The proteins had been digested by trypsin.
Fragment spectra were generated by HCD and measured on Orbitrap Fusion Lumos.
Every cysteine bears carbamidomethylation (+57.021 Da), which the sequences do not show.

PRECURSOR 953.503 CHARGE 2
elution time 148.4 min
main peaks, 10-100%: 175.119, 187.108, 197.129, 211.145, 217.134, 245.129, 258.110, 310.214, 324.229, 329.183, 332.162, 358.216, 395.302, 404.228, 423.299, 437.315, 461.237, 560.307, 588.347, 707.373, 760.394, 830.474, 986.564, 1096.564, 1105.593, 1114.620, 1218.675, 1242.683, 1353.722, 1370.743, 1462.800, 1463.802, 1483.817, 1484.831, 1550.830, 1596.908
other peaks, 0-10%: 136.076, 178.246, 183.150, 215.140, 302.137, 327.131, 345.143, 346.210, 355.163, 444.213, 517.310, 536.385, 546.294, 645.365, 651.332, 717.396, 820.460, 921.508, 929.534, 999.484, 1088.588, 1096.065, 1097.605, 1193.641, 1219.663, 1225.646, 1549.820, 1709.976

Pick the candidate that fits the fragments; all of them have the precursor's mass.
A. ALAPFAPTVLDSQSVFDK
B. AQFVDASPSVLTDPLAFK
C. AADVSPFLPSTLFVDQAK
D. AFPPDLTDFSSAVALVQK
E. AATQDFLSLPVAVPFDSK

Which one? C, AADVSPFLPSTLFVDQAK. Matches (b and y ions) = 0 for A, 0 for B, 12 for C, 0 for D and 0 for E.

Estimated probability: 0.99
Interpreted peaks:
346.210 → y3
461.237 → y4
560.307 → y5
707.373 → y6
820.460 → y7
921.508 → y8
1105.593 → y10
1218.675 → y11
1462.800 → y13
1549.820 → y14
258.110 → b3
444.213 → b5
329.183 → y3-NH3
302.137 → internal DVS
332.162 → internal SPF
358.216 → internal PFL
546.294 → internal PSTLF
645.365 → internal PSTLFV
1550.830 → y14 isotope